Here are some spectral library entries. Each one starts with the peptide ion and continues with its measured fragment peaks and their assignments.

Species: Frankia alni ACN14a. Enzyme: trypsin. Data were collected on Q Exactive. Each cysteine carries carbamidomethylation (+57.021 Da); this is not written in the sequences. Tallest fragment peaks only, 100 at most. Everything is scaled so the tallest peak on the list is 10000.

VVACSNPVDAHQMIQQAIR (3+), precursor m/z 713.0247
1506.776   1075 y13
1310.668   1617 y11
1268.732   231
1250.718   395
1195.639   1264 y10
1191.552   531
1167.589   219
1166.673   427
1125.591   708
1124.603   1566 y9
1093.550   663
1051.603   1064
1019.499   577 y18²⁺
1004.512   507
987.539   2070 y8
977.450   449
969.969   2330 y17²⁺
962.955   10000
961.468   498
955.548   223
953.949   809
938.517   1320
934.449   1605 y16²⁺
925.444   205 b17²⁺
906.975   222
891.435   823
884.910   7028
880.436   826
879.443   1648
875.908   552
874.474   212
862.905   197
862.423   229
859.483   1551 y7
854.431   1568 y15²⁺
848.434   199
837.459   516
834.385   2768
820.442   304
810.920   985 y14²⁺
806.390   605
805.870   766
804.404   229
797.381   414
762.378   483
753.895   3751 y13²⁺
748.361   3696
728.447   625 y6
724.390   683
706.358   195
705.368   211 y12²⁺
703.919   720
701.390   398
697.841   708
695.344   425
690.911   1079
684.417   200
680.371   856
676.280   208
655.838   499 y11²⁺
654.325   454
648.269   633
641.317   569
634.871   386
615.359   1115 y5
613.333   424
600.815   206
598.323   494 y10²⁺
562.805   508 y9²⁺
547.274   2891
512.273   816
487.300   415 y4
471.268   822
440.225   2288
362.113   199 internal CSN
357.214   578
341.255   875
339.203   994
312.178   576
274.102   363
272.171   385
270.181   3411 b3
258.145   1822
246.155   219
240.134   611
232.075   935
215.501   232
215.049   372
213.160   2432
209.103   351
201.124   612
199.144   2764 b2
185.165   6122
175.119   3483 y1
173.128   653
171.149   4382 a2
171.113   615
159.076   419
158.093   373 y1-NH3
157.097   216
Match confidence: 0.99

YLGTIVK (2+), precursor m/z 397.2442
694.356   312
630.420   624 y6
611.364   165
517.335   2605 y5
506.297   1471
499.323   274 y5-H2O
460.315   201 y4
433.762   154
425.263   207
389.256   312
371.229   376 internal GTIV
367.237   171
360.190   447
359.266   249 y3
357.249   199
343.233   201
288.203   142
277.153   333 b2
272.160   1093 internal LGT
261.123   864
254.150   1741 internal LGT-H2O
249.160   3694 a2
246.181   1816 y2
233.128   328
228.171   273 y2-H2O
213.160   197 internal IV
207.113   152
203.121   189
187.144   202
187.108   170
185.165   616 internal IV-CO
185.129   181
175.119   848
171.149   120
170.060   435
159.113   239
159.092   353
159.076   217 internal GT
158.092   145
157.133   277
157.097   407
147.113   1191 y1
147.044   298
136.076   10000 Imm-Y
131.082   279 internal GT-CO
130.086   616 y1-NH3
129.102   1372 y1-H2O
120.081   657
119.049   219
113.071   153
110.072   605
104.053   1597
102.056   150
86.097   3997 Imm-L/I
84.081   429 Imm-K-NH3
74.061   153 Imm-T
72.082   5308 Imm-V
70.066   543
56.050   195
Match confidence: 0.99

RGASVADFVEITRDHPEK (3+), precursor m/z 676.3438
1223.636   221 y10
1124.566   1501 y9
1121.538   241
1107.533   460 y9-NH3
1032.520   1624 b10
999.555   289
998.523   807
995.523   730 y8
984.516   575
983.518   285
978.481   277
950.479   1040
949.974   330
947.558   246
940.962   1380 b17²⁺
926.963   295 y17-H2O²⁺
903.468   569 b9
899.499   1197
882.442   970 y7
865.420   240 y7-NH3
862.466   216
861.443   227
827.919   10000 b15²⁺
827.463   218
819.408   1546 b15-NH3²⁺
818.918   1004 b15-H2O²⁺
817.413   283
813.919   2131
805.915   951
804.401   2430 b8
772.443   337
770.370   256 y13-NH3²⁺
759.389   8728 b14²⁺
751.378   763 b14-NH3²⁺ isotope
750.875   750 b14-NH3²⁺
750.383   244 b14-H2O²⁺
732.357   250
724.381   288
723.399   694
710.892   265
702.375   245
701.883   602 b13²⁺
685.852   886 y11²⁺
670.680   3065 p-NH3³⁺
670.345   2270 p-H2O³⁺
667.327   219
657.332   6057 b7
644.330   216
640.307   242 b7-NH3
638.314   249
633.984   982
633.650   676
627.648   2017
625.296   274 y5
621.639   285
619.308   299
618.314   1613
612.318   311 y10²⁺
559.351   718
550.269   221
543.290   222
542.947   315
542.305   307 b6
528.275   219
514.734   307
514.233   287
510.266   1393 y4
505.228   944
498.266   291 y8²⁺
492.257   1029 y4-H2O
478.713   790
471.268   331 b5
469.707   1120
402.702   221 b8²⁺
386.217   250
373.209   5812 y3
372.199   211 b4
370.180   646
369.678   637
361.180   778
360.674   617
355.197   723 y3-H2O
346.151   210
337.185   279
329.167   225 b7²⁺
302.965   649
276.154   862 y2
258.145   748 y2-H2O
256.091   577
245.113   330
240.134   325
235.118   682 internal HP
227.103   2214 internal PE
199.108   1149 internal PE-CO
187.071   224 internal AD
175.119   1448
171.113   258 internal VA
159.076   216 internal AS
147.113   1630 y1
143.117   218 internal VA-CO
Match confidence: 0.90

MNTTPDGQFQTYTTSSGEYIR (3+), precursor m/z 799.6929
1553.747   546
1552.715   547 y13
1534.704   578 y13-H2O
1405.657   847 y12
1387.654   818 y12-H2O
1370.644   418
1277.603   3772 y11
1259.591   872 y11-H2O
1256.636   403
1238.709   439
1221.533   510 b11
1203.508   969 b11-H2O
1186.500   492
1176.555   3931 y10
1158.544   687 y10-H2O
1140.542   406
1121.493   461 b10 isotope
1120.484   414 b10
1103.458   791 b10-NH3
1020.442   825
1013.491   10000 y9
995.474   745 y9-H2O
992.410   628 b9
991.173   450
977.467   1235
975.954   586
975.431   886 y17²⁺
969.462   532
966.943   1229 y17-NH3²⁺
966.443   942 y17-H2O²⁺
958.433   1058
957.936   671
957.420   653
948.457   554
919.403   489
912.443   7988 y8
894.435   540 y8-H2O
876.423   482
874.506   1528
873.502   991
845.337   1146 b8
843.345   638
828.319   834 b8-NH3
827.333   1053 b8-H2O
811.397   7930 y7
810.327   412
775.358   591
774.341   1068
756.331   1702
739.311   504
724.363   5371 y6
699.362   1004
673.294   1876 internal PDGQFQ
656.272   451
637.331   4722 y5
619.858   486
602.267   464
580.312   719 y4
562.263   830
545.237   1317 b5
528.215   541 b5-NH3
527.227   443 b5-H2O
517.242   422 a5
451.267   1827 y3
448.184   1511 b4
430.175   3806 b4-H2O
413.148   603
412.164   1760
403.163   645
402.182   434
398.167   3022 internal PDGQ
386.148   447
385.153   677
380.157   482
370.174   412
365.219   441
359.172   413
348.154   673
347.137   1676 b3
337.224   418
329.128   1863 b3-H2O
327.132   423
288.203   734 y2
287.135   786
276.134   1575 internal QF
271.177   434 y2-NH3
270.108   681 internal PDG
265.119   924 internal TY
246.091   3960 b2
237.123   1539 internal TY-CO
230.114   417 internal QT
229.064   809 b2-NH3
216.098   692 internal NT
213.087   1199 internal PD
212.102   683 internal QT-H2O
203.103   491 internal TT
201.069   739
198.087   510 internal NT-H2O
185.092   2065 internal PD-CO
175.120   2664 y1
Match confidence: 0.99

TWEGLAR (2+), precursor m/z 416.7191
731.379   164 y6
632.376   1283
622.332   688
615.365   158
612.384   1030
571.320   414
559.844   332
555.361   166
545.305   10000 y5
527.294   1329 y5-H2O
507.304   979
495.772   870
480.330   144
447.243   588
442.278   1943
438.237   153
432.259   567
422.214   1055
411.727   348
410.914   161
410.580   729
410.247   836
399.236   388 y4-NH3
379.209   294
359.239   449 y3
357.682   1093 y6-NH3²⁺
346.974   307
345.977   346
337.691   155
330.850   667
325.159   1017
300.156   168 internal EGL
295.677   374
295.183   485
288.134   2446 b2
286.164   496
272.171   600
260.140   7646 a2
259.645   159
256.129   466
255.146   959
254.155   802
246.156   483 y2
246.137   346
245.648   337
243.112   156
242.078   161
238.119   297
232.092   148
229.131   1052 y2-NH3
226.671   363
220.125   256
214.083   439
211.119   151
201.124   1176
197.106   273
196.072   601
187.106   169
187.087   3044
187.072   244
185.093   336
175.136   153
175.119   4099 y1
173.129   3896
173.056   1315
171.113   412
170.060   901
169.098   859
159.092   1083 Imm-W
159.076   344
158.094   637 y1-NH3
157.109   259 y1-H2O
157.096   229
147.113   468
145.061   929
143.118   708
143.081   341
141.102   1042
136.076   336
132.081   2832
130.086   335
130.065   1366
129.103   638
129.066   3894
120.081   1177
115.087   530
112.087   404 Imm-R-NH3
110.071   157
102.055   278 Imm-E
101.071   603
88.040   294
86.097   5103 Imm-L/I
85.040   447
84.081   525
84.045   941 Imm-E-H2O
74.061   1752 a1
72.082   1185
70.066   4478
70.030   762
60.045   444
Match confidence: 0.98